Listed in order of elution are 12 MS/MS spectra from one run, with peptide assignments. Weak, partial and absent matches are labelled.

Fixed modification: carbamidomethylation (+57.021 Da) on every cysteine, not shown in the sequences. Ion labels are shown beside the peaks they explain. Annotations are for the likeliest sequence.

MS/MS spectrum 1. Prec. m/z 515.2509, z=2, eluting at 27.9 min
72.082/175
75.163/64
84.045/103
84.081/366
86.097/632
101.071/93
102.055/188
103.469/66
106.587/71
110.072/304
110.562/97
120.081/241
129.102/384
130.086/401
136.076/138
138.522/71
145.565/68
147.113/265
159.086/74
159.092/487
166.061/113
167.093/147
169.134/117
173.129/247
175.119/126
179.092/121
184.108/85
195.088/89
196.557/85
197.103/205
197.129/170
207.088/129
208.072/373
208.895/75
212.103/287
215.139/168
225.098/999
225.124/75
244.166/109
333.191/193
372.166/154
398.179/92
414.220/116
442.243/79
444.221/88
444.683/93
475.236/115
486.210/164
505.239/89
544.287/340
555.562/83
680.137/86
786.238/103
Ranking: no peptide assigned

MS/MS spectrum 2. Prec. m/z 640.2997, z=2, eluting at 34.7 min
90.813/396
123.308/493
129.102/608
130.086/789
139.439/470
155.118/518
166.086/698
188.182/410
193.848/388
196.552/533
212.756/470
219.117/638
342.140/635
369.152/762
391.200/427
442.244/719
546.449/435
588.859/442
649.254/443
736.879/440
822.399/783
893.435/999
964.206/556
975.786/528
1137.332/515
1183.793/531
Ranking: unidentified

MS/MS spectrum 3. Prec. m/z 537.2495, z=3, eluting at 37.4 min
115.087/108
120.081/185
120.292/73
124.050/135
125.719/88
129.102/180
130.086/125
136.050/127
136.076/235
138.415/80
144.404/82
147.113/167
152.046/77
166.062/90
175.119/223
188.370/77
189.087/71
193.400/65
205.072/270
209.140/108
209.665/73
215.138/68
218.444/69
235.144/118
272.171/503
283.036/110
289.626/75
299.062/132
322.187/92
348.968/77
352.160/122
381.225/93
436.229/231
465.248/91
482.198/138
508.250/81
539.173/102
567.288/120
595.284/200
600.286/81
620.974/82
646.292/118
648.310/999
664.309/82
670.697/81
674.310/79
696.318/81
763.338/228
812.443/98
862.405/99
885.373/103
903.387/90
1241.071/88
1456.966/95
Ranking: unknown

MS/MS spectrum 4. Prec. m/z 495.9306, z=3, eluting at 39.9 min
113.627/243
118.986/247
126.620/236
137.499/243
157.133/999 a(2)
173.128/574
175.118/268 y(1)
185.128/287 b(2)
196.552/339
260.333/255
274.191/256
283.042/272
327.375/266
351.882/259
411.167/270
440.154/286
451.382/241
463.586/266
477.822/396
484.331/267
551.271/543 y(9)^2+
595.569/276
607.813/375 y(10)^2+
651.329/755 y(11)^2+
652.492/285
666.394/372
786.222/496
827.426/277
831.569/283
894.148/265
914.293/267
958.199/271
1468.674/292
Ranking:
1. ALSLNEENLGNRR | 0.90
Modified residues: none; Molecular formula: C60H104N22O22; Bonds covered: 4 of 12; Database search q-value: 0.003

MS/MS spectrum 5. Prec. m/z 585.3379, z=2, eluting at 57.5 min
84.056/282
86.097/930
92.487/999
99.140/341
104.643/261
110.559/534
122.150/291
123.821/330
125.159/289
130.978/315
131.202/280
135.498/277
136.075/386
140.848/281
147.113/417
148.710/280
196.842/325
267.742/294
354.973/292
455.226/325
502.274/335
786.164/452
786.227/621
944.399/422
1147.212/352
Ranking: no peptide assigned

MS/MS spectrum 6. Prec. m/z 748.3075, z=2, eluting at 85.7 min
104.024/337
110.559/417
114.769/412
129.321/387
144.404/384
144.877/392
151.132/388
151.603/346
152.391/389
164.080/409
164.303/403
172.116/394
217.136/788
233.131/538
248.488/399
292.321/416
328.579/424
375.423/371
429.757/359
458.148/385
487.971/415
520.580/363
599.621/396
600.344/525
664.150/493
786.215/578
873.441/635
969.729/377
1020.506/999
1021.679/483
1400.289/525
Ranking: none found

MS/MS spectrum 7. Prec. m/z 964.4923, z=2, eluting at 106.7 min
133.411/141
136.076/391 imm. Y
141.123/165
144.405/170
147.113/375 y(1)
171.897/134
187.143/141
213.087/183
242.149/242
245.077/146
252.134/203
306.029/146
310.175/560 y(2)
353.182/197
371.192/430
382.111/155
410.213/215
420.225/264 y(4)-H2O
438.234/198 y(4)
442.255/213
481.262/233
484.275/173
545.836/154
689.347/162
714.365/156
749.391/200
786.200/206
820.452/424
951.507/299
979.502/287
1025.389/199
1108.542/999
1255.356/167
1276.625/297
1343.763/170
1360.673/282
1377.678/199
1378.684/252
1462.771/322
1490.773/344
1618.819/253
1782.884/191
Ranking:
1. EGREELVEKTGYVGAYK | 0.50

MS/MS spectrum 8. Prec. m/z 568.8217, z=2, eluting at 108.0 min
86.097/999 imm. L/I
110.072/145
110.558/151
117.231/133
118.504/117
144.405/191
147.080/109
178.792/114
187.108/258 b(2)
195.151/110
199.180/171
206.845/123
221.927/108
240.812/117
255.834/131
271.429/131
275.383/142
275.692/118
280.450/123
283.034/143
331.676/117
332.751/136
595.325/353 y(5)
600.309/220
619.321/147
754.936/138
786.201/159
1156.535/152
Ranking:
1. VSIIEPGFFK | 0.60

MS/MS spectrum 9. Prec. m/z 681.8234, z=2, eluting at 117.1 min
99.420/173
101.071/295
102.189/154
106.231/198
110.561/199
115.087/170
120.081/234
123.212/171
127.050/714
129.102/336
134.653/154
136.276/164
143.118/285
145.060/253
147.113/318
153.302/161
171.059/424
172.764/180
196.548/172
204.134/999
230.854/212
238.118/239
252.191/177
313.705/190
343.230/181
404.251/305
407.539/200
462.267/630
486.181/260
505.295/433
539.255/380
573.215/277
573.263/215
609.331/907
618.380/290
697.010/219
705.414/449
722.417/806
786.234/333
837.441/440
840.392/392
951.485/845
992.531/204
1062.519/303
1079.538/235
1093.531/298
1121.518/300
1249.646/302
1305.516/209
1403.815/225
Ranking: none found

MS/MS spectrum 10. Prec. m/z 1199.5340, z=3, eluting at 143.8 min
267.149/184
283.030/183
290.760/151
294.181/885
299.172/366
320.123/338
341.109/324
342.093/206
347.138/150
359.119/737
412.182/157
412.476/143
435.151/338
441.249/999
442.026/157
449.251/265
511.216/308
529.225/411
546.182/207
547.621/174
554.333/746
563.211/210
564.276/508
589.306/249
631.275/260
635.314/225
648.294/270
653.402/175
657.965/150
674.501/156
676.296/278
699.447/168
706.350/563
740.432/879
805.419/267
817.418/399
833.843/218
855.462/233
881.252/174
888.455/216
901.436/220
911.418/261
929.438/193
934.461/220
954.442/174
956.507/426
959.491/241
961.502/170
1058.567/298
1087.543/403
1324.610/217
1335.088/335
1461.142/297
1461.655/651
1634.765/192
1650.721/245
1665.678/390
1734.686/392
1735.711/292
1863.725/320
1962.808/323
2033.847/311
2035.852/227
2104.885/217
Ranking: unidentified

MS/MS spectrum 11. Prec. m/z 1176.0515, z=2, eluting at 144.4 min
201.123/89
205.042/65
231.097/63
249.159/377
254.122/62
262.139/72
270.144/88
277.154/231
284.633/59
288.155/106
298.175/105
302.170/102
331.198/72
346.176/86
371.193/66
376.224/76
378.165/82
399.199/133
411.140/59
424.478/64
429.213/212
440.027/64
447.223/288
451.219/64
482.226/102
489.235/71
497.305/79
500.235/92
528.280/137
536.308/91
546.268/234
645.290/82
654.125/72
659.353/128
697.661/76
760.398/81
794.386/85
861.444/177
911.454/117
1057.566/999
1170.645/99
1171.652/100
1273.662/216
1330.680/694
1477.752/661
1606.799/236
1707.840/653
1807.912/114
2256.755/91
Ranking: no peptide assigned

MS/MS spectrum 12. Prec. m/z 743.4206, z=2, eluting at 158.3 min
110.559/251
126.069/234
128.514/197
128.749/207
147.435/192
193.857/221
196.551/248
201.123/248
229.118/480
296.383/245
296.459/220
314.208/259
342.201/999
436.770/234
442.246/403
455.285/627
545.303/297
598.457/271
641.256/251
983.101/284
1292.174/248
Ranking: unknown

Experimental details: The sample was sourced from Sparus aurata. Liver proteins extracted in urea/thiourea/CHAPS, cleaned up, SP3 digestion with Trypsin/LysC; 500 ng peptides on nanoLC (50 cm C18 EASY-Spray) coupled to Q Exactive, positive-mode DDA top-10 HCD, label-free. The peptides come from proteins digested with trypsin. Measured on Q Exactive.